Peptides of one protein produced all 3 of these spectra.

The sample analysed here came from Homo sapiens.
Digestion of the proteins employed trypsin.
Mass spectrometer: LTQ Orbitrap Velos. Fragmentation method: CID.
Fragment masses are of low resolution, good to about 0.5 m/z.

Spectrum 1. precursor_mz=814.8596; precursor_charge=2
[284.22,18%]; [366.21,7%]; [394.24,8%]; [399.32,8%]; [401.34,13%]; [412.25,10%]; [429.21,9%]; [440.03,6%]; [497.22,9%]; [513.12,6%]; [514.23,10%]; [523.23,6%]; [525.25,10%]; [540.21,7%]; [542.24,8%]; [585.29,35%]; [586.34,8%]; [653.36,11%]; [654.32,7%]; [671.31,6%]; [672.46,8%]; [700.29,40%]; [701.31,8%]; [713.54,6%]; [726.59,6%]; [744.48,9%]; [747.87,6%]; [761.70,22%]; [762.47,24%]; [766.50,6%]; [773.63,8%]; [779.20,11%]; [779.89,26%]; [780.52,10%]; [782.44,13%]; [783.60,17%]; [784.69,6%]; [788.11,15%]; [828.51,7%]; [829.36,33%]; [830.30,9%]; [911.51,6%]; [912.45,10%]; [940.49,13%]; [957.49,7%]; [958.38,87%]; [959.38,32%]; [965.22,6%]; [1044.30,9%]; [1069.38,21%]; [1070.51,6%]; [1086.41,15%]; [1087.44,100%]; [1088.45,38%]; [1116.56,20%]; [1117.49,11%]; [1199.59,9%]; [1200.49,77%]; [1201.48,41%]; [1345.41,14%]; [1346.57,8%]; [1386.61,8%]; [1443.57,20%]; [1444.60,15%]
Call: GQGWLEEEDGEDVR(+10), probability 0.99
Labelled peaks: y2 = 284.22, y3 = 399.32, b4-NH3 = 412.25, b4 = 429.21, a5 = 514.23, b5-NH3 = 525.25, b5 = 542.24, y5 = 585.29, y5 iso1 = 586.34, b6-H2O = 653.36, b6 = 671.31, y6 = 700.29, y6 iso1 = 701.31, y7 = 829.36, y7 iso1 = 830.30, b8-H2O = 911.51, b8-NH3 = 912.45, y8 = 958.38, y8 iso1 = 959.38, b9 = 1044.30, y9-H2O = 1069.38, y9-H2O iso1 = 1070.51, y9 = 1087.44, y9 iso1 = 1088.45, y10 = 1200.49, y10 iso1 = 1201.48, b12 = 1345.41, b12 iso1 = 1346.57, y11 = 1386.61, y12 = 1443.57, b13 = 1444.60

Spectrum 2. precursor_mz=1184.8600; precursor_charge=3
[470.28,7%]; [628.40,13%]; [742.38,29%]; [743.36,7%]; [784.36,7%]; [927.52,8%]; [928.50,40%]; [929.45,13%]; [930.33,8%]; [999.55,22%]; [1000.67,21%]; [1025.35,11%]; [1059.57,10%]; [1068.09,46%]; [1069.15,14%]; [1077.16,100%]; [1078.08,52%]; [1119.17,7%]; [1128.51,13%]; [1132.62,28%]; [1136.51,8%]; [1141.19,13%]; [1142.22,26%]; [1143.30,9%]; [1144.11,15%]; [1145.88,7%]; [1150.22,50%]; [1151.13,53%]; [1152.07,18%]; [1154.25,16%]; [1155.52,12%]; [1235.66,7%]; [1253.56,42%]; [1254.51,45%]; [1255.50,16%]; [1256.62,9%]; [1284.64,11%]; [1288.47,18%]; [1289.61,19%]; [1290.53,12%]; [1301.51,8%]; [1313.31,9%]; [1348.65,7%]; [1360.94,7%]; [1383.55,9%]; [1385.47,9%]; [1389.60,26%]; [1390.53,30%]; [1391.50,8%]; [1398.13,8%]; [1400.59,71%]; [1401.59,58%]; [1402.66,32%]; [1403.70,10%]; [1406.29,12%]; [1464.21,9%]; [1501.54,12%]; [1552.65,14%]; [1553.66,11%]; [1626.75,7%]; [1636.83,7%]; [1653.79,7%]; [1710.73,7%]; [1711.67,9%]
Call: GTQHSLC(cam)IQEVFPEDTGTYTC(cam)EAWNSAGEVR(+10), probability 0.99
Labelled peaks: y4 = 470.28, y6 = 628.40, y7 = 742.38, y7 iso1 = 743.36, b7 = 784.36, y8 = 928.50, y8 iso1 = 929.45, y9 = 999.55, b9 = 1025.35, y19-H2O++ = 1068.09, y19++ = 1077.16, y10 = 1128.51, b10-H2O = 1136.51, y20++ = 1150.22, b11-H2O = 1235.66, b11 = 1253.56, y11 = 1288.47, b23++ = 1313.31, b12-NH3 = 1383.55, y24++ = 1385.47, y12 = 1389.60, b12 = 1400.59, b12 iso1 = 1401.59, b24++ = 1406.29, y13 = 1552.65, y13 iso1 = 1553.66, b14 = 1626.75, y14-NH3 = 1636.83, y14 = 1653.79, y15 = 1710.73, y15 iso1 = 1711.67

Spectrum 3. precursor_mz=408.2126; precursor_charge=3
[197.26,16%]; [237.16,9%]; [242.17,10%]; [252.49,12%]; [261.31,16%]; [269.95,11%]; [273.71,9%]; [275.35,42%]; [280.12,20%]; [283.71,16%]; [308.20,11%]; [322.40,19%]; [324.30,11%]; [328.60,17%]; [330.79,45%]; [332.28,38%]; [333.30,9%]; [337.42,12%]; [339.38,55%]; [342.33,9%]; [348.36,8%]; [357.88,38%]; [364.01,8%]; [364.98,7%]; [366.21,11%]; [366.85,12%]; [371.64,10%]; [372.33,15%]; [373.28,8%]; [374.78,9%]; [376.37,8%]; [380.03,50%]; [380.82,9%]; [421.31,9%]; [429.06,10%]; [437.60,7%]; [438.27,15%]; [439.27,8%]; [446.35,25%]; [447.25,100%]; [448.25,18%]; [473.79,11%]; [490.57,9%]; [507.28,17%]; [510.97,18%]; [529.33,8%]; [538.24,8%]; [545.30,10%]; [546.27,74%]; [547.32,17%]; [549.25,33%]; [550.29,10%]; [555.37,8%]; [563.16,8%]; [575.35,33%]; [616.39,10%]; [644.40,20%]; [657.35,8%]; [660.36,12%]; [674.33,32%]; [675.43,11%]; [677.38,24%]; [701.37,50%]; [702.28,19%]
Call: VHSPQQVDFR(+10), probability 0.99
Labelled peaks: b2 = 237.16, b5++ = 275.35, y2 = 332.28, b6++ = 339.38, b4 = 421.31, b8++ = 446.35, y3 = 447.25, y3 iso1 = 448.25, y4 = 546.27, y4 iso1 = 547.32, b5 = 549.25, b5 iso1 = 550.29, y5 = 674.33, y5 iso1 = 675.43, b6 = 677.38

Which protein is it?
Myosin light chain kinase, smooth muscle (MYLK, Q15746).